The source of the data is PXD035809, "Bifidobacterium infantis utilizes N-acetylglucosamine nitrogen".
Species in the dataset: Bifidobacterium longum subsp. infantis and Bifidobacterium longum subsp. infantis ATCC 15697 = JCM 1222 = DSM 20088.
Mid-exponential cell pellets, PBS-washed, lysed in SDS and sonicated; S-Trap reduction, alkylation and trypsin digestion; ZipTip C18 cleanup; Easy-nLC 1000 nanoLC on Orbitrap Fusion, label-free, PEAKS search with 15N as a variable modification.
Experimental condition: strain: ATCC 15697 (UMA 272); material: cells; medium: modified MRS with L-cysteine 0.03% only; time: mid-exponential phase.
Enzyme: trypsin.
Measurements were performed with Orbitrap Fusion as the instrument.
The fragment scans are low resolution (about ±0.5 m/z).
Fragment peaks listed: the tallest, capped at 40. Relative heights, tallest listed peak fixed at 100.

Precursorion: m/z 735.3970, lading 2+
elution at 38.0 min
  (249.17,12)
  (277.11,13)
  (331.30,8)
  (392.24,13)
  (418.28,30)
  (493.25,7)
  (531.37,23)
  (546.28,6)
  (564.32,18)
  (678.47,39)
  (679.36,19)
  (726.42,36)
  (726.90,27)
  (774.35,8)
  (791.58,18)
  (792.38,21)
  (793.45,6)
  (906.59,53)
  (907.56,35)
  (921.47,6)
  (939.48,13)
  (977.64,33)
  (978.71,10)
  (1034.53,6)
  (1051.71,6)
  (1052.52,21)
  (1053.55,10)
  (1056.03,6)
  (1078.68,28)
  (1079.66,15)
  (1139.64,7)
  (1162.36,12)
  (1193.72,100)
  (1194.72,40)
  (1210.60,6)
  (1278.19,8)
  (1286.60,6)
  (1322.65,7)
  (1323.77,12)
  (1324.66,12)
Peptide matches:
#1 LYDTADLFISAIK	almost certain
Molecular formula: C69H108N14O21
Theoretical neutral mass: 1468.7813 Da
Error: -1.3 ppm
Cleavages seen: 11 of 12
Protein: Dihydrodipicolinate synthetase (Blon_2338, B7GNP0)
Observed mass: 1468.779 Da
Stretches of unproven order: L1-Y2
Matched peaks: y11 (1193.72) | y8 (906.59) | y11 iso1 (1194.72) | y6 (678.47) | parent-H2O 2+ (726.42) | y8 iso1 (907.56) | y9 (977.64) | y4 (418.28) | y10 (1078.68) | y5 (531.37) | b7 (792.38) | b9 (1052.52) | y7 (791.58) | b5 (564.32) | y10 iso1 (1079.66) | b2 (277.11) | b8 (939.48) | b3 (392.24) | a2 (249.17) | b12 (1323.77) | b9 iso1 (1053.55) | y9 iso1 (978.71) | y3 (331.30) | b7-H2O (774.35) | b10 (1139.64) | b4 (493.25) | b5-H2O (546.28) | b11 (1210.60) | b9-H2O (1034.53) | b7 iso1 (793.45) | b8-H2O (921.47)